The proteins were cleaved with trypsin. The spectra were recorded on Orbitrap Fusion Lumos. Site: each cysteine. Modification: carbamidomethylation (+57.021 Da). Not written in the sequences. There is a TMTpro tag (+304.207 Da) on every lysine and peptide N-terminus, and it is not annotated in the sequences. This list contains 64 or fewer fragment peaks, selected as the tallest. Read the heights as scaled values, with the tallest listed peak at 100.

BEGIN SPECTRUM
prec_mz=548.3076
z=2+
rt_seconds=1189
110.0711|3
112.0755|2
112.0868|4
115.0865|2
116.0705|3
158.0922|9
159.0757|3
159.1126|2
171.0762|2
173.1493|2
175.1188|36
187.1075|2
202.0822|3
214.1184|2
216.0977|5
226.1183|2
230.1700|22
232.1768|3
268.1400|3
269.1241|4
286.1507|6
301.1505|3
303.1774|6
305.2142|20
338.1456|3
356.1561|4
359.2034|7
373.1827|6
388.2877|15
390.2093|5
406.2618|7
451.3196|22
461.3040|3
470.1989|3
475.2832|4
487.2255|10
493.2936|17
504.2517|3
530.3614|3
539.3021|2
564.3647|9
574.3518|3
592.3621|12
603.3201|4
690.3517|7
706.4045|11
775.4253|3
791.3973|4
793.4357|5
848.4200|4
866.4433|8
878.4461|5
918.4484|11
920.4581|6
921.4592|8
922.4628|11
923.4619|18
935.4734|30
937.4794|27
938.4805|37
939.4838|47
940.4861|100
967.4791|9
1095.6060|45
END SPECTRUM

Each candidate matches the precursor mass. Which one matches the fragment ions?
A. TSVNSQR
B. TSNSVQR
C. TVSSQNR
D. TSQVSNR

The answer is TSVNSQR, option A. Totals of matched b and y ions: 11 for A, 7 for B, 5 for C and 5 for D.

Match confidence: confident, 99%
Assigned peaks:
1095.6060  p
175.1188  y1
305.2142  tag ion
493.2936  b2
592.3621  b3
706.4045  b4
487.2255  y4-NH3
564.3647  a3
158.0922  y1-NH3
406.2618  b1
690.3517  y6
286.1507  y2-NH3
303.1774  y2
373.1827  y3-NH3
390.2093  y3
793.4357  b5
603.3201  y5
112.0868  R-NH3 immonium
475.2832  b2-H2O
504.2517  y4
301.1505  int. SVN
775.4253  b5-H2O
574.3518  b3-H2O
539.3021  p-H2O(2+)